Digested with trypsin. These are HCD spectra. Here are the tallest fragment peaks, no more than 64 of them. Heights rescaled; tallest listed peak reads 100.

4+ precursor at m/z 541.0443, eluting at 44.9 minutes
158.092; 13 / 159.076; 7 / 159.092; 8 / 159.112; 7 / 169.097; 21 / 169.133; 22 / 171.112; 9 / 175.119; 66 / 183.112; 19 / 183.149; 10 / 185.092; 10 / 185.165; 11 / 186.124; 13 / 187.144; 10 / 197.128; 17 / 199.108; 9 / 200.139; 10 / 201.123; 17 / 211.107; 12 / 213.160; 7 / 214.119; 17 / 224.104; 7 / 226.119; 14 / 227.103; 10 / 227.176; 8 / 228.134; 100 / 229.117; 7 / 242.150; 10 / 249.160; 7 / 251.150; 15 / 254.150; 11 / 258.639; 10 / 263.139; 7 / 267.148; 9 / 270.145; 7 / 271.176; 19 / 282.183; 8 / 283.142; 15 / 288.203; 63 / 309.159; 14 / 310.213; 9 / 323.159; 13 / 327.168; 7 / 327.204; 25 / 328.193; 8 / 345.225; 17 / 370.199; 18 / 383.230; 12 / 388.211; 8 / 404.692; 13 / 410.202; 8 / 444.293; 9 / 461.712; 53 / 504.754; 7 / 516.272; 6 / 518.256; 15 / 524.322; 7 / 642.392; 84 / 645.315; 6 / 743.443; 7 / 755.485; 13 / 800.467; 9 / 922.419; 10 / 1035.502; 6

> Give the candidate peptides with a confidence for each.
HLHQEYNLLNVGTTPVGIR
Estimated confidence: 0.99

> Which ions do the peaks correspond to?
y1 = 175.12, y2 = 288.20, y3 = 345.23, y4 = 444.29, y5^2 = 271.18, y6 = 642.39, y7 = 743.44, y8 = 800.47, b2 = 251.15, b3 = 388.21, b4 = 516.27, b4^2 = 258.64, b5 = 645.32, b5^2 = 323.16, b6^2 = 404.69, b7 = 922.42, b7^2 = 461.71, b8 = 1035.50, b8^2 = 518.26, y1-NH3 = 158.09, y3-NH3 = 328.19, y5-NH3 = 524.32, b3-H2O = 370.20, int. GT = 159.08, int. PV-CO = 169.13, int. GI = 171.11, int. NV-CO = 186.12, int. PV = 197.13, int. TP = 199.11, int. NL-CO = 200.14, int. NV = 214.12, int. LL = 227.18, int. NL = 228.13, int. PVG = 254.15, int. LNV = 327.20

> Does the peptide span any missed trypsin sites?
No missed sites.